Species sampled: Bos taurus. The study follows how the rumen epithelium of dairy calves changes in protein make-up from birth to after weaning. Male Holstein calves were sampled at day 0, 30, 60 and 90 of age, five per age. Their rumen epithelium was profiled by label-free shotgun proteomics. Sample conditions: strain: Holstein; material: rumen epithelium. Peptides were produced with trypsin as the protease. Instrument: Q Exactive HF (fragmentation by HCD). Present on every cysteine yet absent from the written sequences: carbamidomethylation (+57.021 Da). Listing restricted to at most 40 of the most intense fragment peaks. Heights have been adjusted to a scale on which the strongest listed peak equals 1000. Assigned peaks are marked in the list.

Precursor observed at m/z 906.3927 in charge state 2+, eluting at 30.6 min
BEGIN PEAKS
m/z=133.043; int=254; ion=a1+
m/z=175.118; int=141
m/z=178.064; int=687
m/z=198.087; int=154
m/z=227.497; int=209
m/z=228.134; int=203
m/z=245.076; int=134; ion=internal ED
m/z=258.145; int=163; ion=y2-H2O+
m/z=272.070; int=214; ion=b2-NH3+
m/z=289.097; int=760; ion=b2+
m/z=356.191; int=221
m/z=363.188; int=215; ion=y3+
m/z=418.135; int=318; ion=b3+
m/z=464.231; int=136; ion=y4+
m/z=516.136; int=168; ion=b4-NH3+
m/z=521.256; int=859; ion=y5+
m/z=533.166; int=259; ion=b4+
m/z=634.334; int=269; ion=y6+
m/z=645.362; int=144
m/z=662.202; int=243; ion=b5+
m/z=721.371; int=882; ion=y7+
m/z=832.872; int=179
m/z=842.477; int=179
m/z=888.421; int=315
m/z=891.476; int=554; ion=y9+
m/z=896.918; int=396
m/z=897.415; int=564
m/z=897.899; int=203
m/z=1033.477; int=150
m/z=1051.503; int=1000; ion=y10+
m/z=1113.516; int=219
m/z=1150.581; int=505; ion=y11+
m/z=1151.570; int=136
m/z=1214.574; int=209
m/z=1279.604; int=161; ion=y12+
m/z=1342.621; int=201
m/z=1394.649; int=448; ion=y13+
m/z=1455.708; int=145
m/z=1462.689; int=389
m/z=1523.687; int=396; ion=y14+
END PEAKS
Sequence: CQEDEVCGISIGTSEK (high)
Modifications: only the fixed ones
Formula: C71H118N20O31S2
Calculated mass: 1810.7713 Da
Error: -0.3 ppm
Share of listed intensity explained: 61%
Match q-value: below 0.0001
Protein: Lymphocyte antigen 6 complex locus G6E (LY6G6E, A2VDW0)
Residues: 46-61
Species: Bos taurus
Order not shown by the fragments: C1-Q2, G8-I9, S14-K16